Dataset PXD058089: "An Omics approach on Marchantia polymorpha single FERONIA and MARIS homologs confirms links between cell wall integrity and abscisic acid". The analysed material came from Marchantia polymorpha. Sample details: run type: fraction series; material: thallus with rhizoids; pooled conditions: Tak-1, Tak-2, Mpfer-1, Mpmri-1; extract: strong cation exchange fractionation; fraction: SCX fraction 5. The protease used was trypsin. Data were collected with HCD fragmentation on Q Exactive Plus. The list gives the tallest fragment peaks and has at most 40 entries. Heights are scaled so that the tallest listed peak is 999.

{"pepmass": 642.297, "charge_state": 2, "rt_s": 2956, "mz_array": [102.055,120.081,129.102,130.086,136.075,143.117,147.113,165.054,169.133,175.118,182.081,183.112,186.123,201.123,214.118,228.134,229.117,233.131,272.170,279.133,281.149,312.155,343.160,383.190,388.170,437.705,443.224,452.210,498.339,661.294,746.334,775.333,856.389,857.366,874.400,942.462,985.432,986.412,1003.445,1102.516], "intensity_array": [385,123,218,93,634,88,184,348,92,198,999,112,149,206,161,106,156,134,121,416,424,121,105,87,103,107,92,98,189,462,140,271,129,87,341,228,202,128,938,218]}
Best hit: KGEQW[Dioxidation]NVEVY [0.90]
Modifications: dioxidation on W5; Molecular formula: C57H82N14O20; From protein: Ferredoxin--NADP reductase, chloroplastic (AXG93_3612s1120, A0A176WBD1); Position in protein: 364-373; Organism: Marchantia polymorpha
Ions assigned: [(102.055, "Imm-E"), (136.075, "Imm-Y"), (182.081, "y1"), (186.123, "b2"), (201.123, "VE-CO internal"), (214.118, "NV internal"), (229.117, "VE internal"), (281.149, "y2"), (343.160, "NVE internal"), (388.170, "b6++"), (437.705, "b7++"), (443.224, "b4"), (661.294, "b5"), (775.333, "b6"), (856.389, "b7-H2O"), (857.366, "b7-NH3"), (874.400, "b7"), (985.432, "b8-H2O"), (986.412, "b8-NH3"), (1003.445, "b8"), (1102.516, "b9")]